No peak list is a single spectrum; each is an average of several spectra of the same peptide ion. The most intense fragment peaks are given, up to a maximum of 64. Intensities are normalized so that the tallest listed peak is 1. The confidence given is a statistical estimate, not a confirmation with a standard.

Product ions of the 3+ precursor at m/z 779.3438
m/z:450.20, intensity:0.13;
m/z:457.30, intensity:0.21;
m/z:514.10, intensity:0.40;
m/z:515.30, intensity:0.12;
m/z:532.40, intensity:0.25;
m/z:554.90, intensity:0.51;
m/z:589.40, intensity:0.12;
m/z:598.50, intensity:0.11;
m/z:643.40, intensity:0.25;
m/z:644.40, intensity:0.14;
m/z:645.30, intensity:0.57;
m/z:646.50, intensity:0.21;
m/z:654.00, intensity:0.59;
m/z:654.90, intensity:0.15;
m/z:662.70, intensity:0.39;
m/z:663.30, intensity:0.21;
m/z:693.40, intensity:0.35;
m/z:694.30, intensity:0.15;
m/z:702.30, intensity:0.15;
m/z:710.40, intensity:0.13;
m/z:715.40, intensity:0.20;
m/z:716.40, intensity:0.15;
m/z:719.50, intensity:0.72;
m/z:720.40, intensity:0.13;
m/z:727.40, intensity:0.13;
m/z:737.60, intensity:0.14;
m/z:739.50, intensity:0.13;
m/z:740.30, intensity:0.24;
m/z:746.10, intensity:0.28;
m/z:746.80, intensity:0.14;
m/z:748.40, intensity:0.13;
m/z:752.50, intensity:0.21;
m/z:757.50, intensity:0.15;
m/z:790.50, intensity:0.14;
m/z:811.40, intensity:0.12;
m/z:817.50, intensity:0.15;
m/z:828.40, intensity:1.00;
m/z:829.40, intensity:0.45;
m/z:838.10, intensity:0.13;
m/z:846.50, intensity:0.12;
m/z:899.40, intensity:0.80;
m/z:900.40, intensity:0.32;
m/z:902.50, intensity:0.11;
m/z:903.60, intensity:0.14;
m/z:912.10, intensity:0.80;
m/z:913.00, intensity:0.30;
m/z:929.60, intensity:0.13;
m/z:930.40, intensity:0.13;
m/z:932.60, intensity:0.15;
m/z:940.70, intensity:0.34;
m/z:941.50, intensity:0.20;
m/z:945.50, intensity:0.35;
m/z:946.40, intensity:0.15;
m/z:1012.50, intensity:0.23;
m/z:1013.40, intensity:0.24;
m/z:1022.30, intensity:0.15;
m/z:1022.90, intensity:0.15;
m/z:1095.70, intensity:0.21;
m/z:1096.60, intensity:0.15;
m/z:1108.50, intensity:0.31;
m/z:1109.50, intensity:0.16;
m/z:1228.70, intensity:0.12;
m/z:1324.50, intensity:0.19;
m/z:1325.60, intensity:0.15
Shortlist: {"M(ox)QQQLGDQYSELAANEGYM(ox)K": "99%"}
Modifications: oxidation on M1 and oxidation on M19 | Calculated monoisotopic mass: 2335.0097 Da | Bonds covered: 14 of 19 | Protein's organism: Escherichia coli | Residues whose order the peaks leave open: M1-Q4, D7-Q8, Y18-M19
Fragment annotation:
450.20 y8(2+)
457.30 y3
532.40 b4
554.90 b9(2+)
589.40 b10-H2O(2+)
598.50 b10(2+)
643.40 y5
644.40 y5+i
645.30 b5
654.00 b11-H2O(2+)
662.70 b11(2+)
702.30 b6
710.40 b12-H2O(2+)
719.50 b12(2+)
740.30 y6-NH3
746.10 b13-H2O(2+)
757.50 y6
790.50 b14(2+)
811.40 y7-NH3
828.40 y7
829.40 y7+i
846.50 y15(2+)
899.40 y8
900.40 y8+i
912.10 b16(2+)
940.70 b17(2+)
945.50 b8
946.40 b8+i
1012.50 y9
1095.70 b19(2+)
1108.50 b9
1109.50 b9+i
1228.70 y11
1324.50 b11
1325.60 b11+i

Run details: Sample organism: Escherichia coli. Fragment ions were generated by CID. The fragment scans are low resolution (about ±0.5 m/z).